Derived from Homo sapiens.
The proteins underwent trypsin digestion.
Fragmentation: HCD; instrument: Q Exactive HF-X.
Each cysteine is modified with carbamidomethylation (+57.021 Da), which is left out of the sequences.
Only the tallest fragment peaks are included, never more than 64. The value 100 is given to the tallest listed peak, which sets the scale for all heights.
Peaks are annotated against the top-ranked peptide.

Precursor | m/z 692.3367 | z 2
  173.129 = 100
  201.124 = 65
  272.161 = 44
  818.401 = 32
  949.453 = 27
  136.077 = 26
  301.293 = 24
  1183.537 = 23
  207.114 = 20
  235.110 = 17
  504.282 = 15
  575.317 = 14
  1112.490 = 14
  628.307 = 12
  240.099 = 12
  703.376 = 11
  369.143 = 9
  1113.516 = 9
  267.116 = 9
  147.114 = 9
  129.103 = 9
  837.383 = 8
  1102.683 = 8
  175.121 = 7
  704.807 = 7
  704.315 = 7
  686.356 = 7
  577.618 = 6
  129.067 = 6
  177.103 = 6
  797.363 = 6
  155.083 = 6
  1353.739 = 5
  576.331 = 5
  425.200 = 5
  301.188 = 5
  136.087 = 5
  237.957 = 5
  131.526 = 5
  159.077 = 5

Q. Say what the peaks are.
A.
- 147.114: y1
- 504.282: y5
- 575.317: y6
- 703.376: y7
- 818.401: y8
- 949.453: y9
- 1112.490: y10
- 1183.537: y11
- 201.124: b2
- 272.161: b3
- 129.103: y1-H2O
- 686.356: y7-NH3
- 173.129: a2
- 159.077: int(AS)
- 207.114: int(AY-CO)
- 235.110: int(AY)
- 136.077: imm(Y)

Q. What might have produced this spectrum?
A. {"SIAYMDQASGNVK": "99%"}